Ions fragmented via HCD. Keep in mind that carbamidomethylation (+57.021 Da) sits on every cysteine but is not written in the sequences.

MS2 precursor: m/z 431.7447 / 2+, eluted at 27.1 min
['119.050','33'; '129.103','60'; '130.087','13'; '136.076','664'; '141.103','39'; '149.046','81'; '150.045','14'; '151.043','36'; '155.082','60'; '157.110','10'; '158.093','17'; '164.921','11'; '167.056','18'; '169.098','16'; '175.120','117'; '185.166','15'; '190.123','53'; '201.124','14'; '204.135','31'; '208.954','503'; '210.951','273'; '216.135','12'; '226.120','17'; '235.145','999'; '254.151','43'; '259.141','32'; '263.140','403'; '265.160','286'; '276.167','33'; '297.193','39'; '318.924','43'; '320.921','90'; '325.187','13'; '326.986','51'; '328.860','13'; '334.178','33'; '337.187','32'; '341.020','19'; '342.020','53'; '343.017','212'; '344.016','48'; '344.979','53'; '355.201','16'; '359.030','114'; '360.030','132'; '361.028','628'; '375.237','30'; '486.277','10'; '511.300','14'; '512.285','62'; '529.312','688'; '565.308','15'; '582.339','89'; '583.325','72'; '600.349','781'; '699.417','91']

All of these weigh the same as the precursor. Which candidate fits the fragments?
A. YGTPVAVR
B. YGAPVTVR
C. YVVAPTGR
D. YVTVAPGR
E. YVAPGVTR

Candidate E, YVAPGVTR. The b and y ions that match come to 2 for A, 3 for B, 4 for C, 4 for D and 9 for E.

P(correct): 0.99
Ions assigned:
imm Y: 136.08
AP-CO internal: 141.10
PG internal: 155.08
y1-H2O: 157.11
y1-NH3: 158.09
AP internal: 169.10
y1: 175.12
VT internal: 201.12
APG internal: 226.12
a2: 235.15
PGV internal: 254.15
y2-NH3: 259.14
b2: 263.14
y5 2+: 265.16
y2: 276.17
VAPG internal: 325.19
b3: 334.18
PGVT internal: 355.20
y3: 375.24
y5-H2O: 511.30
y5-NH3: 512.29
y5: 529.31
y6-H2O: 582.34
y6-NH3: 583.33
y6: 600.35
y7: 699.42